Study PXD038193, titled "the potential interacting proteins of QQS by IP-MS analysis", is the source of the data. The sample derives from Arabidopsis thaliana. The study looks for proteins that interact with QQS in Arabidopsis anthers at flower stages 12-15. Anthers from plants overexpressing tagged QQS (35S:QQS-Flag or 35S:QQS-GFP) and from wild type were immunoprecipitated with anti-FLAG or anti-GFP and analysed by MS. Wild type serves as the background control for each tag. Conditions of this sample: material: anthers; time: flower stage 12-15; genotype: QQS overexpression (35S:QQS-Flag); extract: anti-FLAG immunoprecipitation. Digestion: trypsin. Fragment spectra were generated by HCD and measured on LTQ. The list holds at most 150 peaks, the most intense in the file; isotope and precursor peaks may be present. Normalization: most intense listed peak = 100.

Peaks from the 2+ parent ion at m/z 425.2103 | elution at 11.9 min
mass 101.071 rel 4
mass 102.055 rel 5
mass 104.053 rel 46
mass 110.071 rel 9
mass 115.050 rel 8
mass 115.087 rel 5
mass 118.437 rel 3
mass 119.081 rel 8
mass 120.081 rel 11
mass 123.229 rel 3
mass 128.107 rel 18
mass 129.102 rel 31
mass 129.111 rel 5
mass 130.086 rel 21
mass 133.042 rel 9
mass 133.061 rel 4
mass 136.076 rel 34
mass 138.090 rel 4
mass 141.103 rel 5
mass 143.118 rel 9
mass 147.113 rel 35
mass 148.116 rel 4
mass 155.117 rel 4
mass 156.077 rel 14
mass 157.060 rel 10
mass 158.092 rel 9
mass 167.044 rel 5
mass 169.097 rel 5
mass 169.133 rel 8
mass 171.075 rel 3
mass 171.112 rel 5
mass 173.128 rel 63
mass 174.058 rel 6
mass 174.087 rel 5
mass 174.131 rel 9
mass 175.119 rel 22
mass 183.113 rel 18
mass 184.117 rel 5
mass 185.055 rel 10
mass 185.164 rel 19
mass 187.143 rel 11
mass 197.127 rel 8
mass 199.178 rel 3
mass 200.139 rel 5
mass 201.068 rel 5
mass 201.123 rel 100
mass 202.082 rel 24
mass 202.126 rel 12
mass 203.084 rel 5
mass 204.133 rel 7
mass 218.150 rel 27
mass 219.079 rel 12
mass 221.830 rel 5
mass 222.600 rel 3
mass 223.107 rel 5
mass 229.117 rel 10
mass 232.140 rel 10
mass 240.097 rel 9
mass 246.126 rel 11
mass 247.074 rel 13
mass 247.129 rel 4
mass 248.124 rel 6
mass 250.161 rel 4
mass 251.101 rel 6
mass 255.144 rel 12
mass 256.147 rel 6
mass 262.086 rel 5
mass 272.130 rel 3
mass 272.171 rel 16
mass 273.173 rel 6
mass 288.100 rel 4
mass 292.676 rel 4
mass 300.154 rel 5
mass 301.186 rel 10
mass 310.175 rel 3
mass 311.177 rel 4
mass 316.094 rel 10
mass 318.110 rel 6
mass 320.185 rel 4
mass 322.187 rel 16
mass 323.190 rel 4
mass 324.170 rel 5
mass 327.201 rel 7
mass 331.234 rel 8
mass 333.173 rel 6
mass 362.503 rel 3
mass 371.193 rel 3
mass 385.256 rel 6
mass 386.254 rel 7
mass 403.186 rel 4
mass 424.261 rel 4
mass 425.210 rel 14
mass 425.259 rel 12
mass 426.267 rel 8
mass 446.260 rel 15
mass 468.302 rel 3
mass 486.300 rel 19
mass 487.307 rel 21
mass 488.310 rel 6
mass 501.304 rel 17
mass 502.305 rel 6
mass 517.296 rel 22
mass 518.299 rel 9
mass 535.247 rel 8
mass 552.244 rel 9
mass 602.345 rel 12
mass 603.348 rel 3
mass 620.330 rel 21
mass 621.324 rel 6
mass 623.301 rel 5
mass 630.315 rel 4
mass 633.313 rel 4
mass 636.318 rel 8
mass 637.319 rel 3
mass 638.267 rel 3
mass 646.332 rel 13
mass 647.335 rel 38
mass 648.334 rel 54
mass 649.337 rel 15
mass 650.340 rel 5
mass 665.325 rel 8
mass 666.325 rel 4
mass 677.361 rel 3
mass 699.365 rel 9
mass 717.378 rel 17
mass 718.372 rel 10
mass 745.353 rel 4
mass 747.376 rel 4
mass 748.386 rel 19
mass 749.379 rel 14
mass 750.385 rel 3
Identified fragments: M immonium at 104.053, y1-H2O at 129.102, y1-NH3 at 130.086, y1 at 147.113, y1+i at 148.116, a2 at 174.087, b2-NH3 at 185.055, y2-H2O at 200.139, y2-NH3 at 201.123, b2 at 202.082, y2-NH3+i at 202.126, b2+i at 203.084, y2 at 218.150, internal-ADL at 300.154, b3-NH3 at 316.094, internal-MAD at 318.110, y3 at 331.234, internal-ADLA at 371.193, p²⁺ at 425.210, y4 at 446.260, y5 at 517.296, y5+i at 518.299, y6 at 648.334, y6+i at 649.337, y6+2i at 650.340, y7-NH3 at 745.353
Plausible peptides:
1. SNMADLAK (confidence 0.99)
Chemical formula: C34H60N10O13S; Theoretical neutral mass: 848.4062 Da; Intensity explained: 34%; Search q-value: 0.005; Neutral mass: 848.406 Da; Residues whose order the peaks leave open: S1-N2